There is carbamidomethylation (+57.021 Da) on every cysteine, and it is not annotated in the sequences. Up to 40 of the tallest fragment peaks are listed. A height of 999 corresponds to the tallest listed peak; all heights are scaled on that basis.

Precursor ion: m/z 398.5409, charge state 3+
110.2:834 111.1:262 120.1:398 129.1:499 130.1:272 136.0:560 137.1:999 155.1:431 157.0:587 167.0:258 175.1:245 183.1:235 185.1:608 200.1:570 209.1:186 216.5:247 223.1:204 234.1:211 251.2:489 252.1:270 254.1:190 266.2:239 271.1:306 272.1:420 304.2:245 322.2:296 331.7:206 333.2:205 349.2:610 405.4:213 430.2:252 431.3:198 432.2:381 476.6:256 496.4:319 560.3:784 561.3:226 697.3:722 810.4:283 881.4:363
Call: LAQALHQCSR[Label:13C(6)15N(4)]
Confidence: 99%
Other candidates: -
Precursor mass error: -0.1 ppm
Matched intensity: 46%
Bond coverage: 6 of 9
Source protein: Receptor-interacting serine/threonine-protein kinase 1 (RIPK1, Q13546)
Residues: 649-658
Organism: Homo sapiens
Observed mass: 1192.601 Da
Residues whose order the peaks leave open: L1-Q3, S9-R10
Interpreted peaks: immonium H = 110.2, a2 = 157.0, b2-H2O or y1-H2O = 167.0, y1 or b2 = 185.1, y2-H2O = 254.1, y6+++ = 271.1, y2 = 272.1, y5++ = 349.2, y3 = 432.2, b9-H2O++ or y8-H2O++ = 496.4, y4 = 560.3, y4 13C = 561.3, y5 = 697.3, y6 = 810.4, y7 = 881.4

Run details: Species sampled: Homo sapiens. Acquisition was done on Orbitrap Fusion. Fragments were measured at unit resolution, so match them within 0.5 m/z.